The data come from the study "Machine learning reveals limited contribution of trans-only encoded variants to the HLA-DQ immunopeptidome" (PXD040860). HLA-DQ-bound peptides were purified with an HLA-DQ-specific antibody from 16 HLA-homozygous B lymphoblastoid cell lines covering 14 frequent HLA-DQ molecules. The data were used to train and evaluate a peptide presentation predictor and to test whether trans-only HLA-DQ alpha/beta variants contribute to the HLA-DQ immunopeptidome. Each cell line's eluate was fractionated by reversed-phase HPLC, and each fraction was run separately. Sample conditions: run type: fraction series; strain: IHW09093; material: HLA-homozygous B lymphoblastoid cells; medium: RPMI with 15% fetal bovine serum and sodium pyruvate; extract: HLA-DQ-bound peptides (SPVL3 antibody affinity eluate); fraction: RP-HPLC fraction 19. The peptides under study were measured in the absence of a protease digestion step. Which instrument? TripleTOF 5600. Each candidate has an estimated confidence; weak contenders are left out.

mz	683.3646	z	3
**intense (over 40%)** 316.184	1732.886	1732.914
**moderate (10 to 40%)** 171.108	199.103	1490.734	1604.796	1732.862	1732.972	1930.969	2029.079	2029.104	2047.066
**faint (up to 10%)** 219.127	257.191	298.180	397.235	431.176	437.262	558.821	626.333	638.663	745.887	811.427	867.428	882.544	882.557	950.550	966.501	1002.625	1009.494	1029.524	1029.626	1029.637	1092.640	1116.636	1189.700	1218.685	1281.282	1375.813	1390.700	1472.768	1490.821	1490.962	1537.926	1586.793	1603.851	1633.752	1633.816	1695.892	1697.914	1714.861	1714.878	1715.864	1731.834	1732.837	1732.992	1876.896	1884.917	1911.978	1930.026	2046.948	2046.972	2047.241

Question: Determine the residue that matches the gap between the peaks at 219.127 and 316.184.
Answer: gap=97.057; residue=proline (P); residue mass=97.053

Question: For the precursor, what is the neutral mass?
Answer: Applying (m/z − 1.00728) × 3 yields 2047.072 Da.

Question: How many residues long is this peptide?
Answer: It contains 19 residues.

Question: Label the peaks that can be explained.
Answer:
ion	m/z
y2 +TV	219.127
y3 +P	316.184
b3 +VPT	298.180
b8	882.544
b9 +F	1029.626
b10 +S	1116.636
b10^2	558.821
b13 +TAS	1375.813
b14 +D	1490.821
b14^2	745.887
b15 +N	1604.796
b16 +Q	1732.886
b18 +PT	1930.969
y13-17	1390.700
y16-17^2	867.428
y18-17^2	966.501
b14-18	1472.768
b15-18	1586.793
b16-18	1714.878
b16-17	1715.864

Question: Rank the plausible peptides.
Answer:
* VPTKKSQIFSTASDNQPTV (0.99)

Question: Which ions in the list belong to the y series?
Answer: y2 and y3.

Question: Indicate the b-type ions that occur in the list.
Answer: b3, b8, b9, b10, b13, b14, b15, b16 and b18.

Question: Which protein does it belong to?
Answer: Endoplasmic reticulum chaperone BiP (HSPA5, P11021), residues 443 to 461.

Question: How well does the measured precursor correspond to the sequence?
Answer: m/z calculated: 683.3601. Resulting error: +6.5 ppm.